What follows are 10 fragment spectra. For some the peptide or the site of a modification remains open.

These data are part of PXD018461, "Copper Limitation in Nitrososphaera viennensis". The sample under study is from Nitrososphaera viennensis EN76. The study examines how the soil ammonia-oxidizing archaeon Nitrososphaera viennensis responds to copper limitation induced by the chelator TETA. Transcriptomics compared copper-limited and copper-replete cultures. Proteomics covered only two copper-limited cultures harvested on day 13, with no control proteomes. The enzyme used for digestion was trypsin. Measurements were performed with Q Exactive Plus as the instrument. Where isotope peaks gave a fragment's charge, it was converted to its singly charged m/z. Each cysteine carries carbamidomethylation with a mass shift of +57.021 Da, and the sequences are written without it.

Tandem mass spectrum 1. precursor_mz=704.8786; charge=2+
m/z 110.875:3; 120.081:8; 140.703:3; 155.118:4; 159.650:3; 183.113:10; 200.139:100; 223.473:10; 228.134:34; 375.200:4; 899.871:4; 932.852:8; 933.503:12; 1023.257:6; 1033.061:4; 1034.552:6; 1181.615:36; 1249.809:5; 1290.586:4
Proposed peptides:
1. NIFTDALCTLLK, 90%
Fragment matches: a2 = 200.139, y10 = 1181.615, b2 = 228.134, y8 = 933.503, imm F = 120.081, y9 = 1034.552, b3 = 375.200

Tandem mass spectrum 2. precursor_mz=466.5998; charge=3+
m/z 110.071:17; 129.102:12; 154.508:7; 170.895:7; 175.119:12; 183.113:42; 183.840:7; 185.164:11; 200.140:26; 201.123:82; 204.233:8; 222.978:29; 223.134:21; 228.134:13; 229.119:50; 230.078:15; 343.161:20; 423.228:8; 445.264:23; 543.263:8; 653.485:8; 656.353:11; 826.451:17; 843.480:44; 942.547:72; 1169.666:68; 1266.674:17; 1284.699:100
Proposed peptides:
1. LDNLVAVLDRNR, 99%
Fragment matches: y11 = 1284.699, a2 = 201.123, y8 = 942.547, y10 = 1169.666, b2 = 229.119, y7 = 843.480, NL-CO internal = 200.140, y3 = 445.264, y3++ = 223.134, b3 = 343.161, y7-NH3 = 826.451, DN internal = 230.078, NL internal = 228.134, y1 = 175.119, y5-NH3 = 656.353, y4-NH3 = 543.263

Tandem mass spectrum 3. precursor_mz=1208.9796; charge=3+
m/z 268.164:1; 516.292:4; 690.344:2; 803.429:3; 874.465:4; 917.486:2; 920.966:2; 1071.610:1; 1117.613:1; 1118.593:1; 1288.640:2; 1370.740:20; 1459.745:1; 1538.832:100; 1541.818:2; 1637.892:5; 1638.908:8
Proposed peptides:
1. AKDDFLLANAEVTANSITIVPAPGVSLSVNTPPFR, 90%
Fragment matches: y15 = 1538.832, y13 = 1370.740, y16 isotope = 1638.908, y16 = 1637.892, y4 = 516.292, b8 = 874.465, b7 = 803.429, y8 = 917.486, b6 = 690.344, b14 = 1459.745, VPA internal = 268.164

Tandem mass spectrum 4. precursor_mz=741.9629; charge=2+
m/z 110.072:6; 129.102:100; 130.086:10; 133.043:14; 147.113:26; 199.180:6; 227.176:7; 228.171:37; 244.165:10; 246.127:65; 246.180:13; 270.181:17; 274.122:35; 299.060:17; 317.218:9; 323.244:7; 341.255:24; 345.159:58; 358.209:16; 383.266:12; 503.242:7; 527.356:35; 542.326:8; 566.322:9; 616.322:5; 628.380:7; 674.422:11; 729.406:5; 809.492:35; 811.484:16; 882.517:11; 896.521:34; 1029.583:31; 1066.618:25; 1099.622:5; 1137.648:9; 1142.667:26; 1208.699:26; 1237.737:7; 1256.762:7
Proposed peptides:
1. VKIIFAHFPIAVK, 99%
Fragment matches: y1-H2O = 129.102, b2 = 228.171, b7 = 809.492, y5 = 527.356, y9 = 1029.583, y1 = 147.113, y10 = 1142.667, b3 = 341.255, FPI internal = 358.209, y7 = 811.484, y2 = 246.180, y8 = 882.517, y6 = 674.422, y1-NH3 = 130.086, y3 = 317.218, b3-H2O = 323.244, y11++ = 628.380, FAHF internal = 503.242, b11 = 1237.737, imm H = 110.072

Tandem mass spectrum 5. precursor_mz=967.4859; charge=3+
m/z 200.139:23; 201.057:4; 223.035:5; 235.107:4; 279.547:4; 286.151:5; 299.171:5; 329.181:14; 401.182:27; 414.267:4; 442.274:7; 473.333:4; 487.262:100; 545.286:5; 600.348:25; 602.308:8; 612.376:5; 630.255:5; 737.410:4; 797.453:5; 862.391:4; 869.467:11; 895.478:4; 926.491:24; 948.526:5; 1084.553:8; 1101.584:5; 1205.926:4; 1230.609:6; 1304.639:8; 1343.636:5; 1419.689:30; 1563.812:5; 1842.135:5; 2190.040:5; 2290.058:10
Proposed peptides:
1. AKEIGLANIIEFEEGDAESFHLPSQR, 90%
Fragment matches: y4 = 487.262, y5 = 600.348, b2 = 200.139, b3 = 329.181, y12 = 1343.636, b8 = 797.453, y2-NH3 = 286.151, b6 = 612.376, LAN internal = 299.171, y6 = 737.410, SF internal = 235.107

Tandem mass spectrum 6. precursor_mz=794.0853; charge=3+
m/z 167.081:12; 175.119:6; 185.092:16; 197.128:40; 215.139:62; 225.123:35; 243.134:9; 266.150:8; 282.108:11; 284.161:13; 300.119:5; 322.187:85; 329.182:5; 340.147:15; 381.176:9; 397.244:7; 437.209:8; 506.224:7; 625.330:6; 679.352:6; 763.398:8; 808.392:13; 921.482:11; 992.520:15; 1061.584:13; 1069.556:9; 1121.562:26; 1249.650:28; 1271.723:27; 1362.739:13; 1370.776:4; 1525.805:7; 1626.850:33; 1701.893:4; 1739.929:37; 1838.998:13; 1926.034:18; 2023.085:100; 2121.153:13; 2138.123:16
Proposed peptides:
1. ELDPSVLTYIKEALENKDFR, 99%
Fragment matches: y17 = 2023.085, y2 = 322.187, a2 = 215.139, y14 = 1739.929, b2-H2O = 225.123, y13 = 1626.850, y10 = 1249.650, y9 = 1121.562, y16 = 1926.034, y18 = 2138.123, PS internal = 185.092, y8 = 992.520, b3-H2O = 340.147, y15 = 1838.998, y11 = 1362.739, PSV internal = 284.161, y6 = 808.392, PS-H2O internal = 167.081, y7 = 921.482, DPS-H2O internal = 282.108, b2 = 243.134, y18++ = 1069.556, PSV-H2O internal = 266.150, y12++ = 763.398, y3 = 437.209, PSVL internal = 397.244, y12 = 1525.805, y5 = 679.352, y10++ = 625.330, y1 = 175.119, KEA internal = 329.182, DPS internal = 300.119, b15 = 1701.893

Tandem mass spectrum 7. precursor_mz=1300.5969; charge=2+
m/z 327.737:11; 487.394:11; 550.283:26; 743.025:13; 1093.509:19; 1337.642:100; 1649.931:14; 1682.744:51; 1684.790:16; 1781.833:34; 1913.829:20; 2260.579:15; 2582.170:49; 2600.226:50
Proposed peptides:
1. QASATTGAMVGCQPFGGWKDSGTTGK, 60%
Fragment matches: y13 = 1337.642, y16 = 1682.744, y17 = 1781.833, y6 = 550.283, y11 = 1093.509

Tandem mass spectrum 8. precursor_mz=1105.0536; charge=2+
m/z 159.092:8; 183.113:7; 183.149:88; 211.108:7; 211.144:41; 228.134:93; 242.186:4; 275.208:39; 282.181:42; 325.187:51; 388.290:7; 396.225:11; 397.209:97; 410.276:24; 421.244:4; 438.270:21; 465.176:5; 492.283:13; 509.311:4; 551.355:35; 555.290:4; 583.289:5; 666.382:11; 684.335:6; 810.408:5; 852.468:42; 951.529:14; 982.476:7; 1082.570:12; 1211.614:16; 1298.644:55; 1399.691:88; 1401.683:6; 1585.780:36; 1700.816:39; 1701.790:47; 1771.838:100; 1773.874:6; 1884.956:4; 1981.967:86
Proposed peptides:
1. LNPIADWTSEMVWDYIKK, 99%
Fragment matches: y14 = 1771.838, PIAD internal = 397.209, b2 = 228.134, y11 = 1399.691, PI-CO internal = 183.149, y16 = 1981.967, y10 = 1298.644, b3 = 325.187, y6 = 852.468, PIA internal = 282.181, PI internal = 211.144, y2 = 275.208, y12 = 1585.780, y4 = 551.355, a4 = 410.276, b4 = 438.270, y9 = 1211.614, y7 = 951.529, b5-NH3 = 492.283, y8 = 1082.570, NPIA internal = 396.225, y5 = 666.382, imm W = 159.092, y16-H2O++ = 982.476, y3 = 388.290, b2-NH3 = 211.108, PIADWT internal = 684.335, PIADW internal = 583.289, WDY internal = 465.176, b7 = 810.408, b5 = 509.311, IK internal = 242.186, b4-NH3 = 421.244

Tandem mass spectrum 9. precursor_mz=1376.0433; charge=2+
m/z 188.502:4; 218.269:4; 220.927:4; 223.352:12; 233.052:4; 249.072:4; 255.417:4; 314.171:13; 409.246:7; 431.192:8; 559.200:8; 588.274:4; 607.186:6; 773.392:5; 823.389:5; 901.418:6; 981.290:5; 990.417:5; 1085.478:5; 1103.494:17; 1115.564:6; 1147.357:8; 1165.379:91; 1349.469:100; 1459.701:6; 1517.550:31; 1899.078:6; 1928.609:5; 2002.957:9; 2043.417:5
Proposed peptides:
1. ELALMDVESDMPAPSPSSGDDGEGDDD, 90%
Fragment matches: y14 = 1349.469, y12 = 1165.379, y16 = 1517.550, b10 = 1103.494, b3 = 314.171, PSSGDD internal = 559.200, y12-H2O = 1147.357, b4-H2O = 409.246, y6 = 607.186, y10 = 981.290, b10-H2O = 1085.478, y2 = 249.072

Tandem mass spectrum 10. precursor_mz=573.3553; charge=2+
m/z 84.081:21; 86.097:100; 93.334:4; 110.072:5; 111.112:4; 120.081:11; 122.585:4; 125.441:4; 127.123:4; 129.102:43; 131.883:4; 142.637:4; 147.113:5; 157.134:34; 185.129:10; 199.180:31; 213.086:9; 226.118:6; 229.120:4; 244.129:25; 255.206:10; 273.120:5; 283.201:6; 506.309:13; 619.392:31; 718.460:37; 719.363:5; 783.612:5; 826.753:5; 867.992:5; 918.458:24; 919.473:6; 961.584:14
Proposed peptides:
1. AIDKVLAFLR, 90%
Fragment matches: imm L/I = 86.097, y6 = 718.460, a2 = 157.134, y5 = 619.392, DK internal = 244.129, imm K-NH3 = 84.081, y8 = 961.584, y4 = 506.309, imm F = 120.081, b2 = 185.129, ID internal = 229.120